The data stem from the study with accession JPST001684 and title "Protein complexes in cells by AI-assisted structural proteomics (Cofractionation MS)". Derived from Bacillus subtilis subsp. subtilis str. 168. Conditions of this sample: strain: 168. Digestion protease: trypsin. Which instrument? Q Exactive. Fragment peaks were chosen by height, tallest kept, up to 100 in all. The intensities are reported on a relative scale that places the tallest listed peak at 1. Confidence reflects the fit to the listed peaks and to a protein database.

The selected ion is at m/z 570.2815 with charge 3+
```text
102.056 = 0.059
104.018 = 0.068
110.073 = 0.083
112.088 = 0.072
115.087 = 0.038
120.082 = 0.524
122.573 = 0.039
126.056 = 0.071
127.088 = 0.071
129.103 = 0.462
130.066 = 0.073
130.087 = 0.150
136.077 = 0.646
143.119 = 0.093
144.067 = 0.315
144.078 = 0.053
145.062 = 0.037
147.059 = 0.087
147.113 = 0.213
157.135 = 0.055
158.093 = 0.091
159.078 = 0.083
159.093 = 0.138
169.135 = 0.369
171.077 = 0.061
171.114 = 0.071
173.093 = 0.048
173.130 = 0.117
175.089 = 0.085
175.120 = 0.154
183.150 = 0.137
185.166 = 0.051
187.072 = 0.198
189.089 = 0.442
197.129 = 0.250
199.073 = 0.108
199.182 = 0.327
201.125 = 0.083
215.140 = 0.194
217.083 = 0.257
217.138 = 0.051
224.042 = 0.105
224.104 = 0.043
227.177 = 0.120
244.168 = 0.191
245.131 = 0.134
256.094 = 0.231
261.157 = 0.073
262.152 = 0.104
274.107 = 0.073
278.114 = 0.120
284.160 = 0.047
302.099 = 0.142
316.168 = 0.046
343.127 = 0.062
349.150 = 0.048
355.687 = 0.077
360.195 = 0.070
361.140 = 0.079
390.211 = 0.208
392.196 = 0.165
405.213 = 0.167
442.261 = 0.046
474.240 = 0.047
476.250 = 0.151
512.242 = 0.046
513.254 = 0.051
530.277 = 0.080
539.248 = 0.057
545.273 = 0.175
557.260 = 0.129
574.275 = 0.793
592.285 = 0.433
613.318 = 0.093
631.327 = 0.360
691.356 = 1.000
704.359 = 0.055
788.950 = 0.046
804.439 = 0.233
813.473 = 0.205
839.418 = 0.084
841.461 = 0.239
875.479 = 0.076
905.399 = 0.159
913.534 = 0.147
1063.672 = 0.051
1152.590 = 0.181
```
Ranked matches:
1. DTGSPVYNAIVW[Oxidation]QSR [fairly confident]
Monoisotopic mass: 1707.8216 Da | Error: +0.6 ppm | Matched intensity: 51% | Bond coverage: 11 of 14 | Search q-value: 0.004 | Taxon: Bacillus subtilis | Observed mass: 1707.823 Da | Residues the ladder does not order: D1-T2, P5-V6, Y7-N8
Assignments:
- 112.088: imm R-NH3
- 122.573: y2-H2O 2+
- 136.077: imm Y
- 145.062: internal GS
- 158.093: y1-NH3
- 159.078: internal TG
- 159.093: imm W
- 169.135: internal PV-CO
- 175.120: y1
- 189.089: a2
- 197.129: internal PV
- 199.073: b2-H2O
- 217.083: b2
- 256.094: b3-H2O
- 262.152: y2
- 274.107: b3
- 278.114: internal YN
- 284.160: internal SPV
- 343.127: b4-H2O
- 349.150: internal YNA
- 360.195: internal PVY
- 361.140: b4
- 390.211: y3
- 474.240: internal PVYN
- 539.248: b6-H2O
- 545.273: internal PVYNA
- 557.260: b6
- 574.275: y4-H2O
- 592.285: y4
- 691.356: y5
- 804.439: y6
- 875.479: y7
- 905.399: b9
- 1152.590: y9